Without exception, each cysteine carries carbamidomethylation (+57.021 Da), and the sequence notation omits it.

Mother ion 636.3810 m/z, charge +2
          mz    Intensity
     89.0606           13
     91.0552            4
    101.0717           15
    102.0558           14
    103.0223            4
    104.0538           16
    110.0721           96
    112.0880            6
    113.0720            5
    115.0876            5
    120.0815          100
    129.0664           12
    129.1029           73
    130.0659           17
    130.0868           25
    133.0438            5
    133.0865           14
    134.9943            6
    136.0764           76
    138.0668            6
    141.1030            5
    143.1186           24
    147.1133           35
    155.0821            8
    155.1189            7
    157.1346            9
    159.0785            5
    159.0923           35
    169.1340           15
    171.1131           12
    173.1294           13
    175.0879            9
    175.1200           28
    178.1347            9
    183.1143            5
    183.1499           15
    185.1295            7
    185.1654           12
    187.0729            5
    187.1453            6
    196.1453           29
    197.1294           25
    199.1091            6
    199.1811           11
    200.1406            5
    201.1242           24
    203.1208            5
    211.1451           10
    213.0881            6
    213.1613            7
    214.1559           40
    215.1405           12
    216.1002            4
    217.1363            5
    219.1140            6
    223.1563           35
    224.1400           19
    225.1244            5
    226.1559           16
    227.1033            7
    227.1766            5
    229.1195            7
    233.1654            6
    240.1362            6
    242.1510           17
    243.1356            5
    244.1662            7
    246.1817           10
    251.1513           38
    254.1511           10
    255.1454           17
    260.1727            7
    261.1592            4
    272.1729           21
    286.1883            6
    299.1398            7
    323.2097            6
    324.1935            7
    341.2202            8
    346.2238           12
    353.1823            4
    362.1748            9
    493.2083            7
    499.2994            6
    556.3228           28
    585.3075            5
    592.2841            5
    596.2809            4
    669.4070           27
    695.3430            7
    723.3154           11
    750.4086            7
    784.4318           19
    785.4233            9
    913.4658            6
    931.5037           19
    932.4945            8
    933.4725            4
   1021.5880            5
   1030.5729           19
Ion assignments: 110.0721 Imm-H; 136.0764 Imm-Y; 129.1029 y1-H2O; 251.1513 b2; 147.1133 y1; 223.1563 a2; 130.0868 y1-NH3; 346.2238 b3-H2O; 246.1817 y2; 750.4086 b7; 913.4658 b8; 1021.5880 y9
Possible sequences:
  HLLSLADYLVK [0.90]
Mods: none | Calculated monoisotopic mass: 1270.7285 Da | Bond coverage: 5 of 10 | From protein: Pyruvate:ferredoxin (Flavodoxin) oxidoreductase (nifJ, Q1Q552) | Neutral mass: 1270.747 Da

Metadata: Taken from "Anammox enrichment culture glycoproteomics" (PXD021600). Organisms in this study: Candidatus Kuenenia stuttgartensis and Candidatus Brocadia sapporoensis. Conditions of this sample: material: enrichment culture biomass. Protein digestion was performed with trypsin. Mass spectrometer: Q Exactive. Fragmentation method: HCD.